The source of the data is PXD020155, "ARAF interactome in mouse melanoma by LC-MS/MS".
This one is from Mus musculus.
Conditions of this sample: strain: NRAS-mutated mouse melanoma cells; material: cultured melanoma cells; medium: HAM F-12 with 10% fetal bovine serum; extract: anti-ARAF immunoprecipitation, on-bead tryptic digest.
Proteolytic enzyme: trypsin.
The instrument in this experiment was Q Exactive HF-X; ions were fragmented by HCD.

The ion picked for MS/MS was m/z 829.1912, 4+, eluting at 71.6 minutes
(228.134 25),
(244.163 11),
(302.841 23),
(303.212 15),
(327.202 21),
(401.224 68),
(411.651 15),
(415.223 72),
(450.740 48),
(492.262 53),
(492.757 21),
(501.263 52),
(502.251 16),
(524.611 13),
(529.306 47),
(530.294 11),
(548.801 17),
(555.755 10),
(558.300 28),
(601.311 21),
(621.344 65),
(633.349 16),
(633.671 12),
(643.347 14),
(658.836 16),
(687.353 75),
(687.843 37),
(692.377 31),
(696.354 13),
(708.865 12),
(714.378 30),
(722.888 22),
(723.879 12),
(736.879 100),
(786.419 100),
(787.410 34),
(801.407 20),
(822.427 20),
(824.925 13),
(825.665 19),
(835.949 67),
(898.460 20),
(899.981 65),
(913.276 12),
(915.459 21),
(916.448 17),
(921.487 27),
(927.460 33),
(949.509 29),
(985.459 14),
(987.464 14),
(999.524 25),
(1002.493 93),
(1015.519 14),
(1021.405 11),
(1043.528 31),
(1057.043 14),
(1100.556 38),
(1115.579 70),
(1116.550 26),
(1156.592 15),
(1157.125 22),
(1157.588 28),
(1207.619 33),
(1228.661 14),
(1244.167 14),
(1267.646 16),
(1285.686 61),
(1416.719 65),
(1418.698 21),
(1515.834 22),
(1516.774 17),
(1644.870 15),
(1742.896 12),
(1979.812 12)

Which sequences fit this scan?
IRHVDAHATLSDGVVVQVMGLLSNSGQPERK
Confidence: very strong
Also possible: none in contention

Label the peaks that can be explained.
{"y2": 303.212, "y4": 529.306, "y6": 714.378, "y7": 801.407, "y8": 915.459, "y9": 1002.493, "y10": 1115.579, "y10^2+": 558.300, "y11": 1228.661, "y12": 1285.686, "y12^2+": 643.347, "y13": 1416.719, "y13^2+": 708.865, "y15^2+": 822.427, "y16": 1742.896, "y17^2+": 921.487, "y19^2+": 999.524, "y20^2+": 1057.043, "y21^2+": 1100.556, "y22^2+": 1157.125, "y23^2+": 1207.619, "y26^3+": 898.460, "y29^3+": 1015.519, "b5": 621.344, "b6": 692.377, "b7^2+": 415.223, "b8^2+": 450.740, "b9^2+": 501.263, "b11^3+": 401.224, "b12^2+": 658.836, "b13^2+": 687.353, "b14^2+": 736.879, "b15^2+": 786.419, "b15^3+": 524.611, "b16^2+": 835.949, "b17^2+": 899.981, "b18^2+": 949.509, "b18^3+": 633.349, "b20^2+": 1043.528, "y9-17": 985.459, "b9-18^2+": 492.262, "b9-17^2+": 492.757, "b10-18^2+": 548.801, "parent-17^4+": 824.925, "internal-VQ": 228.134, "internal-VVQ": 327.202}

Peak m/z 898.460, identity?
Identity of m/z 898.460: y26^3+ - the last 26 residues (AHATLSDGVVVQVMGLLSNSGQPERK), charge 3+.